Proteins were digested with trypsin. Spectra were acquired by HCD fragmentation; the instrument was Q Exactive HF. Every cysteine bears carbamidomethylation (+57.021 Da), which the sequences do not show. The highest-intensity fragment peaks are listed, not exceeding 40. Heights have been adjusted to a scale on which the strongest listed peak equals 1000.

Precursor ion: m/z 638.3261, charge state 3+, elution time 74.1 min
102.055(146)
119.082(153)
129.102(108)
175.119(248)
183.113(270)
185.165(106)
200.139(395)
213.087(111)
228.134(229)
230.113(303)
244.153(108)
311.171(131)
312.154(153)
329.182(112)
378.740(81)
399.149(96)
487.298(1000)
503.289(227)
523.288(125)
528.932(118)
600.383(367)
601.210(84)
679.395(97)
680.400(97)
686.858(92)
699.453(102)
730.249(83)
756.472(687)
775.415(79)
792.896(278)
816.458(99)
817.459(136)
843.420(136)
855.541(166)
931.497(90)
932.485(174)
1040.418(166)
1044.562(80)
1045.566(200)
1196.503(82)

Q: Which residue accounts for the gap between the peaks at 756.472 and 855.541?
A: Difference 99.069, in line with valine (V) (residue mass 99.068).

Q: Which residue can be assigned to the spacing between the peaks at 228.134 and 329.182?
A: The distance between the peaks is 101.048, which fits the residue mass of threonine (T), 101.048.

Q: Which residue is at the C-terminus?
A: The residue is arginine (R).

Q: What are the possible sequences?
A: QVTPDGESDEVGVIPSKR, probability 99%

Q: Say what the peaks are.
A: {"175.119": "y1 +R", "487.298": "y4 +PSK", "244.153": "y4^2", "600.383": "y5 +I", "699.453": "y6 +V", "756.472": "y7 +G", "378.740": "y7^2", "855.541": "y8 +V", "686.858": "y13^2", "792.896": "y15^2 +PD", "528.932": "y15^3", "843.420": "y16^2 +T", "228.134": "b2 +QV", "329.182": "b3 +T", "311.171": "b3-H2O", "312.154": "b3-NH3", "1040.418": "b10-H2O", "1196.503": "b12-H2O", "200.139": "a2", "213.087": "int PD", "399.149": "int PDGE", "601.210": "int PDGESD", "102.055": "imm(E)"}